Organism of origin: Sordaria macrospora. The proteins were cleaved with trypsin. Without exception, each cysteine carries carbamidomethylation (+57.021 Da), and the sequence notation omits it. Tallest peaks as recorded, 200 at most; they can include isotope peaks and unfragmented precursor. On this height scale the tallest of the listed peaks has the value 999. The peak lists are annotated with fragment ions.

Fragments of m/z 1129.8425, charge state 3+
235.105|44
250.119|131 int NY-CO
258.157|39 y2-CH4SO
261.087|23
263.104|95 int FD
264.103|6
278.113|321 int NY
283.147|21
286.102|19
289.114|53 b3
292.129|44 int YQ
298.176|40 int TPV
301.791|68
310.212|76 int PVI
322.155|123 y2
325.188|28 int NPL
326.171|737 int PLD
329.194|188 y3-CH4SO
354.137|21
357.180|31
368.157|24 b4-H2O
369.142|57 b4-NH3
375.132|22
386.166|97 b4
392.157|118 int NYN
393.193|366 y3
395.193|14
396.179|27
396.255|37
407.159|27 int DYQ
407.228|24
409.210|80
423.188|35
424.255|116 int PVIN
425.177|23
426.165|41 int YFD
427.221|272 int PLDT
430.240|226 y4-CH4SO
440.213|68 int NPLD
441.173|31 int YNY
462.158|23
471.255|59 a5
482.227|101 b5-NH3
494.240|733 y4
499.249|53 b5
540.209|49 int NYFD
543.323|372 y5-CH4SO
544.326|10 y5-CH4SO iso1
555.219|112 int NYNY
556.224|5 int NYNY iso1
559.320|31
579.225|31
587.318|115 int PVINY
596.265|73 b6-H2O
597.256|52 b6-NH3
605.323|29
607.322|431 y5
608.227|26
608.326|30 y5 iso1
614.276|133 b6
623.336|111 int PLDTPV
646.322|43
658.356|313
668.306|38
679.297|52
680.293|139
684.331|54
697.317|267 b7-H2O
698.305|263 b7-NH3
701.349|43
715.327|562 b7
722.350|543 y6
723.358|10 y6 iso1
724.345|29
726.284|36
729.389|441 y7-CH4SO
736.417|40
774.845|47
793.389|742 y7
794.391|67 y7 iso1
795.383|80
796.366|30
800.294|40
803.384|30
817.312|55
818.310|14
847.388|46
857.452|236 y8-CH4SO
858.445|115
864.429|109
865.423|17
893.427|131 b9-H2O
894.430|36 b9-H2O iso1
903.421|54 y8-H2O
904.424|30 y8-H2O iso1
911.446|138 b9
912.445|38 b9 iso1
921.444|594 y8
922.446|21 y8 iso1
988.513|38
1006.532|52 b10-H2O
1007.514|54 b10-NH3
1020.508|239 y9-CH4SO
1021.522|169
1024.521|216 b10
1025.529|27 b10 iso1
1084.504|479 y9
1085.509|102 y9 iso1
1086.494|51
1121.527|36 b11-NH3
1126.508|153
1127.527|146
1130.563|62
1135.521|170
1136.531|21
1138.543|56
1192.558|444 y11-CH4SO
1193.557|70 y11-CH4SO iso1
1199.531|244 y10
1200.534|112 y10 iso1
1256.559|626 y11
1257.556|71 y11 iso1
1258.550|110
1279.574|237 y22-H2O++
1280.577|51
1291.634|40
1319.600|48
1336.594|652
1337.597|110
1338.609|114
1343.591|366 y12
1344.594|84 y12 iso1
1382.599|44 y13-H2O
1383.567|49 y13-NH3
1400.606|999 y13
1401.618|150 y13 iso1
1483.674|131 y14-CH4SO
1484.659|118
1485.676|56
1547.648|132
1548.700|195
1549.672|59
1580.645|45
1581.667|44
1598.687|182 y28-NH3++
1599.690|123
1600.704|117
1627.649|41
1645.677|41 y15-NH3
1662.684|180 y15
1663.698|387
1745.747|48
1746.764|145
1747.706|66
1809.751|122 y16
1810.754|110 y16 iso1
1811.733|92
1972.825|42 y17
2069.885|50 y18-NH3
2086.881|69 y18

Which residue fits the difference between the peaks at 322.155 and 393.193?
The gap equals 71.038 and corresponds to alanine (A), which has a residue mass of 71.037.

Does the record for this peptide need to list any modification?
Yes. Modification entry: oxidation on M29.

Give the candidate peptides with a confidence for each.
SSNPLDTPVINYNYFDFGSGDYQADLTAM(ox)R - 99%